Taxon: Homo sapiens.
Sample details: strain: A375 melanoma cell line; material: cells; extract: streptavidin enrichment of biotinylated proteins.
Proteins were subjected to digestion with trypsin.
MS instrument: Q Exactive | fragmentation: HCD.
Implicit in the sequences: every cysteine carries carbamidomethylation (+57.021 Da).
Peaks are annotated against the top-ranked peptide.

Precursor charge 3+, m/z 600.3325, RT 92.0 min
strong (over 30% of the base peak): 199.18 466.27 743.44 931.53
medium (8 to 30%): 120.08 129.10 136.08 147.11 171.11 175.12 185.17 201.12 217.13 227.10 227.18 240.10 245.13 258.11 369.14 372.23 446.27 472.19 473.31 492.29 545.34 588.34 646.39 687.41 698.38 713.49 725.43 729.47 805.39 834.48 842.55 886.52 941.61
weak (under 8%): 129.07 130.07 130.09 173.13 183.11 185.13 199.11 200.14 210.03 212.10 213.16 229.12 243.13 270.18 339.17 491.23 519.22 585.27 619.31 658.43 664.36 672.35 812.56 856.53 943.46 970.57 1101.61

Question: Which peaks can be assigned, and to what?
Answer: [(175.12, "y1+"), (446.27, "y4+"), (545.34, "y5+"), (646.39, "y6+"), (743.44, "y7+"), (372.23, "y7++"), (856.53, "y8+"), (970.57, "y9+"), (1101.61, "y10+"), (664.36, "y12++"), (227.18, "b2+"), (698.38, "b7+"), (943.46, "b9+"), (725.43, "y7-H2O+"), (199.18, "a2+"), (472.19, "int(PEMN)"), (585.27, "int(PEMNL)")]

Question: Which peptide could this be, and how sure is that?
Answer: IIASSPEMNLPTVSALR (confidence 99%)